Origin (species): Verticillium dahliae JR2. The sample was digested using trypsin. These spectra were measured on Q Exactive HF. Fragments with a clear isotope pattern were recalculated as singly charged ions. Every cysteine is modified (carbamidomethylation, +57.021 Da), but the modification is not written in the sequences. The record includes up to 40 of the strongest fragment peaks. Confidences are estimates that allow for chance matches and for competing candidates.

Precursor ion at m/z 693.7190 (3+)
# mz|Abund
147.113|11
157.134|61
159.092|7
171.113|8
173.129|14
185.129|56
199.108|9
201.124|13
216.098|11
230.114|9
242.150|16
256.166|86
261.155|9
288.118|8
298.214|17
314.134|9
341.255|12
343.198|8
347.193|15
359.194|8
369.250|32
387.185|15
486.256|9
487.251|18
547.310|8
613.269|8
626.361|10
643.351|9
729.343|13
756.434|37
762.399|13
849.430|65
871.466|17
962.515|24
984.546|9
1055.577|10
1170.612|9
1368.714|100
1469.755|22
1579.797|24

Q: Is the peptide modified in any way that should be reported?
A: No reportable modification.

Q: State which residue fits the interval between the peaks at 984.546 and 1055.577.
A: A residue mass of 71.037, that of alanine (A), matches the observed gap of 71.031.

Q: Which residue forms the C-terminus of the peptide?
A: K, that is, lysine.

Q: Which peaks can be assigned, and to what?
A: 147.113 (y1), 157.134 (a2), 171.113 (int. TP-CO), 185.129 (b2), 199.108 (int. TP), 230.114 (int. QT), 242.150 (int. LQ), 256.166 (b3), 261.155 (y2), 288.118 (int. TDA), 298.214 (int. IAL), 314.134 (int. PTD), 341.255 (a4), 343.198 (int. LQT), 369.250 (b4), 487.251 (y4), 643.351 (y5), 756.434 (y6), 871.466 (y7), 984.546 (y8), 1055.577 (y9), 1170.612 (y10), 1368.714 (y12), 1469.755 (y13), 1579.797 (y14-H2O)

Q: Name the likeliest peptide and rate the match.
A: AIALLQTPTDALDLRPENK (prob. 0.99)